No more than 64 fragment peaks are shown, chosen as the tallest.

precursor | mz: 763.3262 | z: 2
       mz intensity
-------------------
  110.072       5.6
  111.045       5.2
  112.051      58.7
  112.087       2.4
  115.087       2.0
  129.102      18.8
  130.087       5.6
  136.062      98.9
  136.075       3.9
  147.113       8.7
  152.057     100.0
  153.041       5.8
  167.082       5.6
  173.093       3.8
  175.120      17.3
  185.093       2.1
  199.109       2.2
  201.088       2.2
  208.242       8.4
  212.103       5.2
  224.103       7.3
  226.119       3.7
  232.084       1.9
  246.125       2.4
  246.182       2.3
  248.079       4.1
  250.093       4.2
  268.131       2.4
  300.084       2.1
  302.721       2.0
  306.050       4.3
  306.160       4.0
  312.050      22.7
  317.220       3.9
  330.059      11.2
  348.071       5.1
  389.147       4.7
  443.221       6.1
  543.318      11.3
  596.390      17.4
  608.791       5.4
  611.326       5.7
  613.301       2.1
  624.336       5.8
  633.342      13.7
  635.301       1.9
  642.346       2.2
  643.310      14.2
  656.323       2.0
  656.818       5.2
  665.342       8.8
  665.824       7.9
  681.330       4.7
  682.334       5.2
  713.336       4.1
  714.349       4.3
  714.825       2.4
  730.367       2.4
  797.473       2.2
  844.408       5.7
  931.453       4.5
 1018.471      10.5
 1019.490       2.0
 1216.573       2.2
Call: AAS(ph)PTSSNSTVHMR (near certain, 99%)
PTMs: phosphorylation on S3
Elemental formula: C57H97N20O25PS
Calculated monoisotopic mass: 1524.6392 Da
Mass error: -0.9 ppm
Explained intensity: 16%
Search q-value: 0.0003
Protein match: Nrm1 (NCU04927, Q7S3U0)
Taxon: Neurospora crassa
Measured neutral mass: 1524.638 Da
Peaks accounted for: 175.120 = y1; 643.310 = y12-H3PO4^2; 1018.471 = y9; 443.221 = y3; 844.408 = y7; 110.072 = imm. H; 608.791 = y11^2; 212.103 = b3-H3PO4; 931.453 = y8; 714.349 = prec-H3PO4^2; 713.336 = y6-NH3; 306.160 = y2; 730.367 = y6; 112.087 = imm. R-NH3; 1216.573 = y11; 115.087 = a2

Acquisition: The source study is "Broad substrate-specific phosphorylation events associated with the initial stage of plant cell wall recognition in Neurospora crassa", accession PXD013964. Origin (species): Neurospora crassa. The sample: strain: FGSC 2489; genotype: wild type; medium: Vogel's salts, pre-grown on 2% sucrose; treatment: D-galacturonic acid + L-rhamnose; dose: 1 mM each; time: 2 minute; extract: IMAC phosphopeptide enrichment. Proteolytic enzyme: trypsin. These spectra were measured on Q Exactive.